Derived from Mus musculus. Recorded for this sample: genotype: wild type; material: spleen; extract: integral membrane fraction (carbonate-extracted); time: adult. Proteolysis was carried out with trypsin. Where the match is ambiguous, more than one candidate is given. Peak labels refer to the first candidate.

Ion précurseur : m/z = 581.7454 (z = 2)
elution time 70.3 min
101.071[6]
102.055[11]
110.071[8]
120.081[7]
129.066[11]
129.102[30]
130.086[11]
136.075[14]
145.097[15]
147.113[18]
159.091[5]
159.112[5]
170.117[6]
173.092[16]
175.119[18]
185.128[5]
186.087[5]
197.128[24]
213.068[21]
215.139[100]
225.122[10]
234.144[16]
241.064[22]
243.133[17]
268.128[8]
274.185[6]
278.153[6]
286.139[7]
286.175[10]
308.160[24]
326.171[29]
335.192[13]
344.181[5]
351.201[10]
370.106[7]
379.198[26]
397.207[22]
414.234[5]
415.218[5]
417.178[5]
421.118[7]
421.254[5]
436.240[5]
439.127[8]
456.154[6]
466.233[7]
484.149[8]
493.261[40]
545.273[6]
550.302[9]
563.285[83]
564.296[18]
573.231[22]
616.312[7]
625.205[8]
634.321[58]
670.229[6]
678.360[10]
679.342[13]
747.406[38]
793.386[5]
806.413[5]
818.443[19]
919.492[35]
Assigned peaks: E immonium 102.06, y1-H2O 129.10, y1-NH3 130.09, y1 147.11, W immonium 159.09, a2 213.07, y2 234.14, b2 241.06, y3 335.19, b3 370.11, y4 436.24, a4 456.15, b4 484.15, y5 493.26, parent-NH3²⁺ 573.23, b5 670.23, y6 679.34, y7 793.39
Match: C(pyrocam)PENWGTTSK
Confidence: 75%
Competing matches: something else 25%
Observed mass: 1161.476 Da